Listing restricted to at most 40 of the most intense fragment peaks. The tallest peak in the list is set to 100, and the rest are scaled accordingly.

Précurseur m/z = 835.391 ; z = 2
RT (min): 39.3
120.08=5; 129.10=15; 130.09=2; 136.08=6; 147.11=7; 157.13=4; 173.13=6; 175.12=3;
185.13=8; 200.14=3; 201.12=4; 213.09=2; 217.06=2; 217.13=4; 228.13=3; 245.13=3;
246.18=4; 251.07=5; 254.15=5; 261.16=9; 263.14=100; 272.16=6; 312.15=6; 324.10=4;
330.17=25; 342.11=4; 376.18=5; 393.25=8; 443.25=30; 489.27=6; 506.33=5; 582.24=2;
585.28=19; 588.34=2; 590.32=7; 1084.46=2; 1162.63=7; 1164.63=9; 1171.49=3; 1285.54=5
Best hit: LASLNSDDCYVLDGGK (prob. 99%)
Mods: none | Chemical formula: C70H112N18O27S | Monoisotopic mass: 1668.7665 Da | Intensity explained: 24% | Bond coverage: 10 of 15 | Observed mass: 1668.767 Da
Fragment annotation: 147.11 = y1+, 261.16 = y3+, 376.18 = y4+, 489.27 = y5+, 588.34 = y6+, 1084.46 = y10+, 1171.49 = y11+, 1285.54 = y12+, 185.13 = b2+, 272.16 = b3+, 129.10 = y1-H2O+, 130.09 = y1-NH3+, 254.15 = b3-H2O+, 157.13 = a2+, 136.08 = imm. Y

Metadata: Sample details: organism: Heteractis magnifica; material: tentacle tissue. Protein digestion was performed with trypsin. Instrument = Q Exactive; fragmentation = HCD.